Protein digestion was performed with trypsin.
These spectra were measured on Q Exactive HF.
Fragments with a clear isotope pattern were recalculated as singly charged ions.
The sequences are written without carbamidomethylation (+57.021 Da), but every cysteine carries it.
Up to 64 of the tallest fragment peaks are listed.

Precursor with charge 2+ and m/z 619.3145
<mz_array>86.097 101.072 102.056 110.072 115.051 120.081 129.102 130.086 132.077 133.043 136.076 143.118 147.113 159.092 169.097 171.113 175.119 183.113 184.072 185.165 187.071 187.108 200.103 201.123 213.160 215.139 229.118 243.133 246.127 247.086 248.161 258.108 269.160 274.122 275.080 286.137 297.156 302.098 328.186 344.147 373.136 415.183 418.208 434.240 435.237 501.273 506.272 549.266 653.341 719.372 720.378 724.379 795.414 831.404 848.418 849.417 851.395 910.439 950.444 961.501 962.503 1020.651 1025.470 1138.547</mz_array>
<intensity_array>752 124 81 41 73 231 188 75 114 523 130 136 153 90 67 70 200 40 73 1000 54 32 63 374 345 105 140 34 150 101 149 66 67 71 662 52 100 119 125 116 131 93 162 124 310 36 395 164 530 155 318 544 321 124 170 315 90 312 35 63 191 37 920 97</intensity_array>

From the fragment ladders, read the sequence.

Precursor neutral mass is 1236.614 Da (m/z 619.3145, charge state 2+).

y series, read from the C-terminus, starting from water plus a proton (19.018):
y1 175.119: +156.101 = R
y3 435.237: +260.118 = maybe L/I + M(+15.99), or P + Y; order not shown
y4 506.272: +71.035 = A
y5 653.341: +147.069 = F
y6 724.379: +71.038 = A
y7 795.414: +71.035 = A
y8 910.439: +115.025 = D
y9 1025.470: +115.031 = D
y10 1138.547: +113.077 = L/I
Final y -> MH+: 99.07 = V

Stepping through the b ions from the N-terminus, beginning from a proton (1.007):
b2 213.160: +212.153 = maybe L/I + V; order not shown
b3 328.186: +115.026 = D

Putting the steps together: VLDDAAFA<260.118>R. This is not a full sequence. Leu and Ile weigh the same, so both are written L.

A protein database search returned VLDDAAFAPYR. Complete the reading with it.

- PY: calculated 260.116, observed 260.118
Total: 1236.614 Da calculated, 1236.614 Da from the precursor.

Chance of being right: 99%
Peaks accounted for:
86.097,immonium L/I
120.081,immonium F
136.076,immonium Y
169.097,internal-AP
175.119,y1
185.165,a2
187.071,internal-DA
201.123,internal-LD-CO
213.160,b2
229.118,internal-LD
258.108,internal-DAA
302.098,internal-DDA
328.186,b3
344.147,internal-LDD
373.136,internal-DDAA
415.183,internal-LDDA
418.208,y3-NH3
435.237,y3
506.272,y4
653.341,y5
724.379,y6
795.414,y7
910.439,y8
1025.470,y9
1138.547,y10